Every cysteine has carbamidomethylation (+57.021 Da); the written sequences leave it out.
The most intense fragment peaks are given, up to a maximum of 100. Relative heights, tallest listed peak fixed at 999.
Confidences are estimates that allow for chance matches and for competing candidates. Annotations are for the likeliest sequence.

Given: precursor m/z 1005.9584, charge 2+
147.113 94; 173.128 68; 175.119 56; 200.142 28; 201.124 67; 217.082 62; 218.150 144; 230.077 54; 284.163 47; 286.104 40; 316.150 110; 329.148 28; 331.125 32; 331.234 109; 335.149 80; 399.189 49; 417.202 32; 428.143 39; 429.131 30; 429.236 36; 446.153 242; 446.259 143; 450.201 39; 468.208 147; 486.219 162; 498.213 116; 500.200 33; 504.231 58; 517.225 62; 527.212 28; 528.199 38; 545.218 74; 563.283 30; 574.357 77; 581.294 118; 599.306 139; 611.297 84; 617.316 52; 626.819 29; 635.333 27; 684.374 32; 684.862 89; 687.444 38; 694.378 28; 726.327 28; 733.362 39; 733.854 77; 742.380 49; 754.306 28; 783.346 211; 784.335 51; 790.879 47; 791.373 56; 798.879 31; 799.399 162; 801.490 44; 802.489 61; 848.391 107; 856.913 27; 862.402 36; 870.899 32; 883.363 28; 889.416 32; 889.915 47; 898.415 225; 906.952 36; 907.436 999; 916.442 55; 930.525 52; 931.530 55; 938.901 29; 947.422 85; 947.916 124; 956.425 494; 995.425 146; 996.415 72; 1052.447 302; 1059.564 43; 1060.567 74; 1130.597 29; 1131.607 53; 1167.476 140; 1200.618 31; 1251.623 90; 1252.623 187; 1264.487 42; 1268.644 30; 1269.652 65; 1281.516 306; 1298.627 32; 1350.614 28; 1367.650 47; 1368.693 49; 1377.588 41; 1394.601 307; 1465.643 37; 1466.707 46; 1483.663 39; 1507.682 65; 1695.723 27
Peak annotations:
y1 +R 175.119
y2 +C 335.149
y3 +Y 498.213
y4 +I 611.297
y5 +D 726.327
y6 +G 783.346
y8 +PN[Deamidated] 995.425
y9 +G 1052.447
y10 +D 1167.476
y11 +N 1281.516
y12 +L 1394.601
y13 +I 1507.682
y15(2+) +ST 848.391
b2 +SL 201.124
b3 +D 316.150
b5 +ST 504.231
b6 +I 617.316
y11-NH3 1264.487
b5-H2O 486.219
b6-H2O 599.306
a2 173.128
Candidates, best first:
1. SLDSTILNDGPN[Deamidated]GDIYCR | 95%
PTMs: deamidation on N12
Formula: C83H131N23O33S
Calculated mass: 2009.9000 Da
Mass error: +1.1 ppm
Share of listed intensity explained: 30%
Backbone bonds with an ion: 14 of 17
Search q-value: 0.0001
Source protein: LIM zinc-binding domain-containing protein (PSYICH_LOCUS7590, A0A9P0CQ77)
Residues: 450-467
Organism: Psylliodes chrysocephalus
Residues the ladder does not order: S1-L2, S4-T5, P11-N12

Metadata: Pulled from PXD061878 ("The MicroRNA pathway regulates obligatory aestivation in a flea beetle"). Origin (species): Psylliodes chrysocephalus. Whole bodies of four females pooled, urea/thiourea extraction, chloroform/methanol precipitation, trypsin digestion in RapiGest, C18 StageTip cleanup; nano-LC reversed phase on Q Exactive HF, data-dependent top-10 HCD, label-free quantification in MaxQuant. The protein sample was treated with trypsin for digestion. Fragmentation method: HCD.